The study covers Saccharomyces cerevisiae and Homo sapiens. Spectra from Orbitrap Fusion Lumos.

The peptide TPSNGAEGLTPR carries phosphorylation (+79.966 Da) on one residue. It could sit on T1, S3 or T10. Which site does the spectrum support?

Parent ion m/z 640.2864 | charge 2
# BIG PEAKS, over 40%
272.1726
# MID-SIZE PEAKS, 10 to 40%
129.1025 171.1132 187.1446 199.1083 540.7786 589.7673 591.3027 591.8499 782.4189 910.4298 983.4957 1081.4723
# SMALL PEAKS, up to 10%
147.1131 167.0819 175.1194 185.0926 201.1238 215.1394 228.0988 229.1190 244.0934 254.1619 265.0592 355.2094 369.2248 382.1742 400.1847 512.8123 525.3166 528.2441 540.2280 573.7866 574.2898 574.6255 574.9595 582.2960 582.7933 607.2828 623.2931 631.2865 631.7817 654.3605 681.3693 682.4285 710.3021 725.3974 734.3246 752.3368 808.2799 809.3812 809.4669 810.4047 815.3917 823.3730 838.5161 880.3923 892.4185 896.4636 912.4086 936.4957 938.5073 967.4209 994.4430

Result: site T10, TPSNGAEGLT[Phospho]PR. Looking at y(5) at 623.2931, y(8) at 880.3923 and y(9) at 994.4430, the match is with T10, not with S3. Judged by b(2) at 199.1083, y(11)^2 at 589.7673 and y(10) at 1081.4723, the fit is to T10 and not to T1.

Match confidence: almost certain
Assigned peaks: 167.08 int PS-H2O; 171.11 a(2); 175.12 y(1); 185.09 int PS; 199.11 b(2); 254.16 y(2)-H2O; 272.17 y(2); 355.21 y(3)-H3PO4; 382.17 b(4)-H2O; 400.18 b(4); 525.32 y(5)-H3PO4; 528.24 b(6); 540.78 y(11)-H3PO4^2; 589.77 y(11)^2; 591.30 precursor-H3PO4^2; 623.29 y(5); 631.29 precursor-H2O^2; 631.78 precursor-NH3^2; 654.36 y(6)-H3PO4; 725.40 y(7)-H3PO4; 734.32 y(6)-H2O; 752.34 y(6); 782.42 y(8)-H3PO4; 809.38 b(9)-H2O; 823.37 y(7); 880.39 y(8); 896.46 y(9)-H3PO4; 910.43 b(10)-H3PO4; 983.50 y(10)-H3PO4; 994.44 y(9); 1081.47 y(10)